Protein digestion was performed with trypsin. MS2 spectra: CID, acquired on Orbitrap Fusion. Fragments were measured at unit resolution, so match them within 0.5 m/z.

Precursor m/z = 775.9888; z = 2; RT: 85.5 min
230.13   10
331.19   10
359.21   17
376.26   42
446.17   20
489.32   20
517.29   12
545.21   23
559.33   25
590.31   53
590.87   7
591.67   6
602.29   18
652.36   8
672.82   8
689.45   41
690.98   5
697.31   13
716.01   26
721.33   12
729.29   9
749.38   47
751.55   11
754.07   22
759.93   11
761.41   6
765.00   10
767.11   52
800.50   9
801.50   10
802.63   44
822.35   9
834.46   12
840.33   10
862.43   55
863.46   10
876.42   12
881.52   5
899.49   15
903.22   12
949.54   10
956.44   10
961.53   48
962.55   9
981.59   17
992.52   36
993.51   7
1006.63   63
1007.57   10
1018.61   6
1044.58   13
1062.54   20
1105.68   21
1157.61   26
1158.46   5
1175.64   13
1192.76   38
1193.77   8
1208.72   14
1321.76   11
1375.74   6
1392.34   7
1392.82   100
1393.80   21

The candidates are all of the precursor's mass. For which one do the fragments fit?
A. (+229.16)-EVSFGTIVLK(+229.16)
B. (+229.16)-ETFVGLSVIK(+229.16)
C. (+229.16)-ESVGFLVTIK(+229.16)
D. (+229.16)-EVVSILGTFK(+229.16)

The answer is C.

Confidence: very strong, 99%
Fragment ions:
y1 376.26
y2 489.32
y3 590.31
y4 689.45
y5 802.63
y6 949.54
y7 1006.63
y8 1105.68
y9 1192.76
b1 359.21
b2 446.17
b3 545.21
b4 602.29
b5 749.38
b6 862.43
b7 961.53
b8 1062.54
b9 1175.64
b8-H2O 1044.58
b9-H2O 1157.61
a1 331.19
a3 517.29
a5 721.33
a6 834.46
p-H2O^2 767.11
b6 iso1 863.46
b7 iso1 962.55
y7 iso1 1007.57
b9-H2O iso1 1158.46
y9 iso1 1193.77